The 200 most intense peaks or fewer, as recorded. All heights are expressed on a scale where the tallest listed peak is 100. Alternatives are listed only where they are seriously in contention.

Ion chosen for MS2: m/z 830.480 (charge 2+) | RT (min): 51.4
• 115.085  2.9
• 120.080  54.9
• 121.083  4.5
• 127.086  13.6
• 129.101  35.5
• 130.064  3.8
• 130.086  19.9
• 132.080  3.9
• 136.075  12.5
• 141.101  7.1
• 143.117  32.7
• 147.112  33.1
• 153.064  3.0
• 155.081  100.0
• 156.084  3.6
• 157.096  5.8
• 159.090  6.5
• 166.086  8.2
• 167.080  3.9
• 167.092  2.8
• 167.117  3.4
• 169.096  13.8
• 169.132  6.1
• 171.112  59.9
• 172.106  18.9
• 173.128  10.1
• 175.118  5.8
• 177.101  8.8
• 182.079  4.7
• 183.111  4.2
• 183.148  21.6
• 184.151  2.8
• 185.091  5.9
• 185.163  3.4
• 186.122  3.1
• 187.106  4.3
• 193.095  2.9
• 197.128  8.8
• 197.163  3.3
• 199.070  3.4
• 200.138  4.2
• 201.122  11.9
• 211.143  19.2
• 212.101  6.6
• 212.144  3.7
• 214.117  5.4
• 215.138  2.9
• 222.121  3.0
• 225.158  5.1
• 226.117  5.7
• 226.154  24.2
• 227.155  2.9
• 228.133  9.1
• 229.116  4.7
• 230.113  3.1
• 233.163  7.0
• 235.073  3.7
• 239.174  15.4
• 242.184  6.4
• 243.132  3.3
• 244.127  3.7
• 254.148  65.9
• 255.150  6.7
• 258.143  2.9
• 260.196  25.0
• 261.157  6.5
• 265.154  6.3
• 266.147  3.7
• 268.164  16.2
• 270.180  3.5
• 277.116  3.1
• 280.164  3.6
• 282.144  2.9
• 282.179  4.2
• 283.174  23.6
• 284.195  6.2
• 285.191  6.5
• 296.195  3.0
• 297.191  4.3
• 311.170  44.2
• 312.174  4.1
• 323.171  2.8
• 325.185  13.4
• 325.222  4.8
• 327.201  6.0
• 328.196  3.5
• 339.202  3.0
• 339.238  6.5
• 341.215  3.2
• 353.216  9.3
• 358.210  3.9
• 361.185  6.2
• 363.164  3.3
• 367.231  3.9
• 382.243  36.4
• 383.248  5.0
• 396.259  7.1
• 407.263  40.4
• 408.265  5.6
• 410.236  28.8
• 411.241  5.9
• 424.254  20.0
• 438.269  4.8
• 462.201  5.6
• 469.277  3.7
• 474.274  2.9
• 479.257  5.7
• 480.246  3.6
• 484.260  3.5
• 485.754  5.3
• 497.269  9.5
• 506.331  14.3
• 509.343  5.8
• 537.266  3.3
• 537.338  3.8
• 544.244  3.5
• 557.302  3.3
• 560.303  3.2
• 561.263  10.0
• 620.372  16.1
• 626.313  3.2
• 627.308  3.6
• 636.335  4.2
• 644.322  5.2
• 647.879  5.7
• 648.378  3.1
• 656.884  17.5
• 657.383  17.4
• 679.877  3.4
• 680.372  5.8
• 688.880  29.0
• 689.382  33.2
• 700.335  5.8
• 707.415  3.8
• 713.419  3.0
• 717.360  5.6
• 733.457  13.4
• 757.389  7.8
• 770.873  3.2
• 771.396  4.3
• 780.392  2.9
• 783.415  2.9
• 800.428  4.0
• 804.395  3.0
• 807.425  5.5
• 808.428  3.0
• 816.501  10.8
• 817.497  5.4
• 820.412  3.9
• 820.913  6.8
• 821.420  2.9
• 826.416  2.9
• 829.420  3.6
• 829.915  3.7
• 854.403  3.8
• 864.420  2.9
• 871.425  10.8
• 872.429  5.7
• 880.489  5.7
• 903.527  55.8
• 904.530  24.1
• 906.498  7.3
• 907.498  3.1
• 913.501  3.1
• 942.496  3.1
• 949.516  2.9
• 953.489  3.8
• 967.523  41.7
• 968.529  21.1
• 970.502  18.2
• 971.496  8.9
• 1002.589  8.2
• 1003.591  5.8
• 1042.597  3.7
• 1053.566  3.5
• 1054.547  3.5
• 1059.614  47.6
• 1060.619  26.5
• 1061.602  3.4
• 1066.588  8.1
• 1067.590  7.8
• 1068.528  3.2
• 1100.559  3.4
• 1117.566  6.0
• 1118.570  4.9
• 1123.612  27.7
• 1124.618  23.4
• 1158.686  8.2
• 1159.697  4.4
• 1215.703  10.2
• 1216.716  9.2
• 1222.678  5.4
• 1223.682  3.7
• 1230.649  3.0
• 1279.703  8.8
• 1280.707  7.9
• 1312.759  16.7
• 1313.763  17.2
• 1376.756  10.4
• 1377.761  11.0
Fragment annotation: [(147.112, "y1 +K"), (260.196, "y2 +L"), (407.263, "y3 +F"), (506.331, "y4 +V"), (620.372, "y5 +N"), (733.457, "y6 +L"), (880.489, "y7 +M[Oxidation]"), (967.523, "y8 +S"), (484.260, "y8(2+)"), (1066.588, "y9 +V"), (1123.612, "y10 +G"), (1222.678, "y11 +V"), (1279.703, "y12 +G"), (1376.756, "y13 +P"), (688.880, "y13(2+)"), (171.112, "b2 +VA"), (284.195, "b3 +L"), (438.269, "b5 +PG"), (537.338, "b6 +V"), (129.101, "y1-H2O"), (130.086, "y1-NH3"), (242.184, "y2-H2O"), (903.527, "y8-CH4SO"), (949.516, "y8-H2O"), (1002.589, "y9-CH4SO"), (1059.614, "y10-CH4SO"), (1158.686, "y11-CH4SO"), (1215.703, "y12-CH4SO"), (1312.759, "y13-CH4SO"), (656.884, "y13-CH4SO(2+)"), (679.877, "y13-H2O(2+)"), (680.372, "y13-NH3(2+)"), (143.117, "a2"), (509.343, "a6"), (214.117, "int GVG"), (226.117, "int GVS-H2O"), (244.127, "int GVS"), (254.148, "int PGV"), (268.164, "int LPG"), (282.179, "int ALP"), (311.170, "int PGVG"), (327.201, "int LNV"), (339.202, "int ALPG"), (361.185, "int NVF"), (367.231, "int LPGV"), (410.236, "int PGVGV"), (462.201, "int SM[Oxidation]LN"), (497.269, "int PGVGVS"), (120.080, "immonium F"), (121.083, "immonium F 13C"), (255.150, "int PGV 13C"), (312.174, "int PGVG 13C"), (408.265, "y3 13C"), (411.241, "int PGVGV 13C"), (657.383, "y13-CH4SO(2+) 13C"), (689.382, "y13(2+) 13C"), (904.530, "y8-CH4SO 13C"), (968.529, "y8 13C"), (1003.591, "y9-CH4SO 13C"), (1060.619, "y10-CH4SO 13C"), (1067.590, "y9 13C"), (1124.618, "y10 13C"), (1159.697, "y11-CH4SO 13C"), (1216.716, "y12-CH4SO 13C"), (1223.682, "y11 13C"), (1280.707, "y12 13C"), (1313.763, "y13-CH4SO 13C"), (1377.761, "y13 13C")]
Rank 1: VALPGVGVSM[Oxidation]LNVFLK
Match probability: 99%
PTMs: oxidation on M10 | Formula: C77H130N18O20S | Bonds covered: 14 of 15 | Measured neutral mass: 1658.945 Da | Peptide ends: one end was not made by the enzyme | Residues whose order the peaks leave open: V1-A2

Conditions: Proteolysis was carried out with trypsin. Fragmentation method: HCD.